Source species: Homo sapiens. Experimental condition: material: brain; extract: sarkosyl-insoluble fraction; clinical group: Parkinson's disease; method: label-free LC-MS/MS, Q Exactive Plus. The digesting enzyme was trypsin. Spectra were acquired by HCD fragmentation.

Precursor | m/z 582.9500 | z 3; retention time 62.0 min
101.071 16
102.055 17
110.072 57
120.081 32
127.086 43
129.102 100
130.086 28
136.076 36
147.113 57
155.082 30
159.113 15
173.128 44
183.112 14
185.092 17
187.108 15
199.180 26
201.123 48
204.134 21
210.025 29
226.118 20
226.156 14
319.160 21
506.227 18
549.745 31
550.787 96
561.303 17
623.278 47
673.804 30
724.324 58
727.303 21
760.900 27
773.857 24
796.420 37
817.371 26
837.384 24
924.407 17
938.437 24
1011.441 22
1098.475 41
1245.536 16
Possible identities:
* LSVTTFSSSGSC[Carbamidomethyl]ETRK 99%
Calculated mass: 1745.8254 Da
Error: +1.6 ppm
Intensity explained: 57%
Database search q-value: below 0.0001
Taxon: Homo sapiens
Fragment assignments:
m/z 102.055: imm. E
m/z 120.081: imm. F
m/z 129.102: y1-H2O
m/z 130.086: y1-NH3
m/z 147.113: y1
m/z 159.113: SV-CO internal
m/z 173.128: a2
m/z 183.112: b2-H2O
m/z 187.108: SV internal
m/z 201.123: b2
m/z 506.227: y9²⁺
m/z 549.745: y10²⁺
m/z 623.278: y11²⁺
m/z 673.804: y12²⁺
m/z 724.324: y13²⁺
m/z 773.857: y14²⁺
m/z 817.371: y15²⁺
m/z 837.384: y7
m/z 924.407: y8
m/z 1011.441: y9
m/z 1098.475: y10
m/z 1245.536: y11